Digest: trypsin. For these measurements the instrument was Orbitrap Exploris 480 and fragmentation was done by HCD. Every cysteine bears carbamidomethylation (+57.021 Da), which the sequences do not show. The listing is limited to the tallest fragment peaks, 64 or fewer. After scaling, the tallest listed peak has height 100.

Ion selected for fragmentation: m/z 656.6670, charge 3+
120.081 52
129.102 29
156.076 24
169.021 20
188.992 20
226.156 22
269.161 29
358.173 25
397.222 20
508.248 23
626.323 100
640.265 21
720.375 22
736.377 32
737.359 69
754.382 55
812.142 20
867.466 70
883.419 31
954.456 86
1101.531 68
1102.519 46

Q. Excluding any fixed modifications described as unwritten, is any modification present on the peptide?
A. No, none.

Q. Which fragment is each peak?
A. [(156.076, "y1+ +H"), (269.161, "y2+ +L"), (397.222, "y3+ +Q"), (626.323, "y5+ +TQ"), (754.382, "y6+ +Q"), (867.466, "y7+ +I"), (226.156, "b2+ +PK"), (883.419, "b9+"), (954.456, "b10+ +A"), (1101.531, "b11+ +F"), (736.377, "y6-H2O+"), (737.359, "y6-NH3+"), (508.248, "b5-NH3+"), (358.173, "internal-QTQ"), (120.081, "immonium F")]

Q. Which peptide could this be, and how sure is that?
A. PKPDSEAGTAFIQTQQLH
Probability: 0.98
Other contenders: none